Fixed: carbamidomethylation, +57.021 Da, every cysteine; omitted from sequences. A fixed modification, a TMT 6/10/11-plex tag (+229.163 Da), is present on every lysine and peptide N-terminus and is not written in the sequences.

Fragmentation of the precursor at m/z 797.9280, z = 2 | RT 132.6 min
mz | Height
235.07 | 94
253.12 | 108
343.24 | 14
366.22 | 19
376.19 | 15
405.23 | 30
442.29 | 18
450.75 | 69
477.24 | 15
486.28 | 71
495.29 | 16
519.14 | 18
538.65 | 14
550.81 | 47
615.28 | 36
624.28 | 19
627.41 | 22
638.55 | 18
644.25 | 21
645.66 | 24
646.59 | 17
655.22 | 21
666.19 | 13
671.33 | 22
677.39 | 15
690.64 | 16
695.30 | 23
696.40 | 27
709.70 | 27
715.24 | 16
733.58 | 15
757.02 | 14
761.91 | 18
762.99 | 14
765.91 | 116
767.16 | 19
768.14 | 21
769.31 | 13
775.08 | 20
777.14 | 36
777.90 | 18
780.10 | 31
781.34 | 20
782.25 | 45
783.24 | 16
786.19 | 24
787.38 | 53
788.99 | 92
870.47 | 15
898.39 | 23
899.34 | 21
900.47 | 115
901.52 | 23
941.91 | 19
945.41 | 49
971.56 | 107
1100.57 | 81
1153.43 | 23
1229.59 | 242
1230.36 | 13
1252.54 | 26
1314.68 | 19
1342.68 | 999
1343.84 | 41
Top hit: LVNACLAEELPH
ID confidence: near certain
Chemical formula: C67[13C]4H116N17[15N]O21S; Monoisotopic mass: 1593.8388 Da; Cleavages seen: 9 of 11; Observed mass: 1593.841 Da; Specificity: one end was not made by the enzyme; Stretches of unproven order: N3-A4, P11-H12
Assigned peaks: {"235.07": "y2-H2O", "253.12": "y2", "366.22": "y3", "624.28": "y5", "627.41": "b4", "695.30": "y6", "787.38": "b5", "788.99": "precursor-H2O 2+", "900.47": "b6", "901.52": "b6 iso1", "971.56": "b7", "1100.57": "b8", "1153.43": "y10", "1229.59": "b9", "1252.54": "y11", "1342.68": "b10", "1343.84": "b10 iso1"}

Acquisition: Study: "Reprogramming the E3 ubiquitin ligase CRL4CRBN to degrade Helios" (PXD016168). Organism: Homo sapiens. The sample: run type: fraction series; strain: Jurkat; material: cells; health: T-cell acute lymphoblastic leukemia cell line; time: 4 hours; tmt channels: vehicle (DMSO) x3, ALV1 1 µM, ALV2 1 µM; fraction: 6. The digestion used trypsin. Run on Orbitrap Fusion Lumos, fragmented with CID. Fragment tolerance: 0.5 m/z.